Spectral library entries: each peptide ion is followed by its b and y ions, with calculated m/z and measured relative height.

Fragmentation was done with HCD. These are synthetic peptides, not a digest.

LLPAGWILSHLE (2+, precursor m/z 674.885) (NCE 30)
-----
227.175 [11] b2
261.145 [5] y2
324.228 [1] b3
398.203 [8] y3
485.235 [12] y4
561.801 [100] y10++
598.320 [17] y5
618.343 [4] y11++
638.366 [7] b6
711.404 [14] y6
897.483 [5] y7
954.504 [25] y8
1025.542 [13] y9
1122.594 [26] y10
-----

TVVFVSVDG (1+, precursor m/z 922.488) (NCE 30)
-----
191.066 [9] y2
201.123 [54] b2
300.192 [100] b3
447.260 [58] b4
546.329 [8] b5
633.361 [7] b6
-----

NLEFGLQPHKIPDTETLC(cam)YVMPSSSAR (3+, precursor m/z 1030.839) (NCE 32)
-----
175.119 [21] y1
228.134 [53] b2
302.656 [4] y6++
357.177 [37] b3
368.176 [3] y7++
504.245 [6] b4
507.252 [6] y5
561.267 [9] b5
604.305 [100] y6
674.351 [13] b6
735.345 [72] y7
745.394 [4] b13++
802.409 [9] b7
834.414 [62] y8
860.439 [4] b15++
907.408 [4] y16++
910.963 [7] b16++
963.950 [3] y17++
967.505 [12] b17++
997.477 [54] y9
1036.521 [4] b9
1047.520 [4] b18++
1096.527 [4] y19++
1145.054 [15] y20++
1157.508 [63] y10
1164.616 [13] b10
1270.592 [21] y11
1277.700 [18] b11
1294.136 [6] y23++
1371.640 [13] y12
1489.780 [4] b13
1500.682 [6] y13
1601.730 [4] y14
1813.810 [19] y16
1926.894 [6] y17
-----

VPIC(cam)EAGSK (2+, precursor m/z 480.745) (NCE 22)
-----
197.128 [6] b2
310.213 [2] b3
362.203 [2] y4
382.684 [5] y7++
431.210 [100] y8++
491.246 [1] y5
599.286 [1] b5
651.277 [8] y6
764.361 [14] y7
861.413 [11] y8
-----

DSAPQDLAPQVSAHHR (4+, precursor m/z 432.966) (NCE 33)
-----
175.119 [27] y1
203.066 [8] b2
225.122 [7] y3++
260.641 [2] y4++
274.103 [3] b3
304.157 [7] y5++
311.167 [40] y8+++
312.178 [21] y2
353.691 [10] y6++
371.156 [4] b4
417.720 [11] y7++
449.237 [23] y3
466.246 [100] y8++
499.215 [5] b5
501.765 [18] y9++
520.274 [14] y4
607.306 [63] y5
614.242 [20] b6
615.821 [3] y11++
706.374 [64] y6
727.326 [7] b7
834.433 [22] y7
931.486 [9] y8
-----

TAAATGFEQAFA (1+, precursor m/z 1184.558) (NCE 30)
-----
244.129 [100] b3
315.166 [48] b4
473.235 [76] b6
620.304 [79] b7
749.346 [71] b8
877.405 [49] b9
948.442 [82] b10
-----

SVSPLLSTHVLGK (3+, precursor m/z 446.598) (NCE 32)
-----
147.113 [7] y1
159.113 [100] y3++
187.108 [26] b2
204.134 [13] y2
274.140 [4] b3
317.218 [10] y3
371.216 [3] y7++
416.287 [6] y4
427.758 [5] y8++
484.300 [4] y9++
532.827 [9] y10++
553.346 [4] y5
576.343 [6] y11++
654.393 [6] y6
741.425 [23] y7
854.509 [21] y8
967.594 [9] y9
-----

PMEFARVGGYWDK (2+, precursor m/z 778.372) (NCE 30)
-----
147.113 [68] y1
229.101 [60] b2
262.140 [100] y2
358.143 [48] b3
448.219 [44] y3
505.212 [11] b4
554.766 [11] b10++
599.804 [18] y10++
611.282 [7] y4
647.805 [7] b11++
664.325 [31] y11++
668.304 [8] y5
705.319 [61] b12++
725.325 [24] y6
729.845 [69] y12++
732.350 [31] b6
824.394 [16] y7
831.418 [12] b7
888.440 [18] b8
980.495 [18] y8
1051.532 [29] y9
1108.524 [76] b10
1198.600 [50] y10
1294.604 [55] b11
1327.643 [75] y11
1409.631 [80] b12
1458.683 [33] y12
-----